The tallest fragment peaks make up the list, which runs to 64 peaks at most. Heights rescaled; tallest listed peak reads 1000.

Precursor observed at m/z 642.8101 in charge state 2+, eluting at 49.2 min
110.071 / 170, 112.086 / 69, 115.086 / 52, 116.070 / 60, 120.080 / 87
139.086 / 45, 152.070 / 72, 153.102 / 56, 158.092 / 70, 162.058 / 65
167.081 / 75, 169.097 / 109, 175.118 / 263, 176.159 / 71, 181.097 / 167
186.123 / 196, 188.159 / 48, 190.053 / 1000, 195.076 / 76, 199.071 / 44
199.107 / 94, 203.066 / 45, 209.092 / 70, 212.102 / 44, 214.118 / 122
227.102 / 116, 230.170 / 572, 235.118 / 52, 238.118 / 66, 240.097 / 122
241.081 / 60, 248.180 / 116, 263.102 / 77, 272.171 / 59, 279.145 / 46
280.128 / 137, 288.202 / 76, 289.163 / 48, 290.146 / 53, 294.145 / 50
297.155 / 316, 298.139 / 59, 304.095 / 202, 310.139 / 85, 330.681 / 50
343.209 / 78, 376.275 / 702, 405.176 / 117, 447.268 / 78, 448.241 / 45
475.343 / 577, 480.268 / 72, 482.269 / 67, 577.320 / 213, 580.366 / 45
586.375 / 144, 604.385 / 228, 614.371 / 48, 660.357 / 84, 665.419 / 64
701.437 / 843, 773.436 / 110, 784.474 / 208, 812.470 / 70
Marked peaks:
mz,ion
376.275,y1 +K(tmt)
475.343,y2 +V
604.385,y3 +E
701.437,y4 +P
190.053,b1 +(ac)-M(ox)
304.095,b2 +N
586.375,y3-H2O
784.474,y5-H3PO4
240.097,b2-CH4SO
162.058,a1
186.123,int(NV-CO)
199.107,int(PE-CO)
209.092,int(PE-H2O)
214.118,int(NV)
227.102,int(PE)
230.170,tag ion
Putative IDs:
1. (ac)-M(ox)NVT(ph)PEVK(tmt) [0.99]
Formula: C49[13C]4H91N11[15N]O20PS | Calculated mass: 1283.6035 Da | Precursor mass error: +1.6 ppm | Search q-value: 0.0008 | Source protein: G patch domain-containing protein 4 (GPATCH4, Q5T3I0) | Protein positions: 1-8 | Organism: Homo sapiens | Observed mass: 1283.606 Da | Order taken from the database: V3-T4

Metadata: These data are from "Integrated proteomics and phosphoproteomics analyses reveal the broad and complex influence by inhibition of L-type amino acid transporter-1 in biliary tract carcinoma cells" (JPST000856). The sample originates from Homo sapiens. Sample conditions: strain: KKU-100; material: biliary tract cancer cells; extract: IMAC phosphopeptide enrichment. Protein digestion was performed with trypsin. Source instrument: Q Exactive.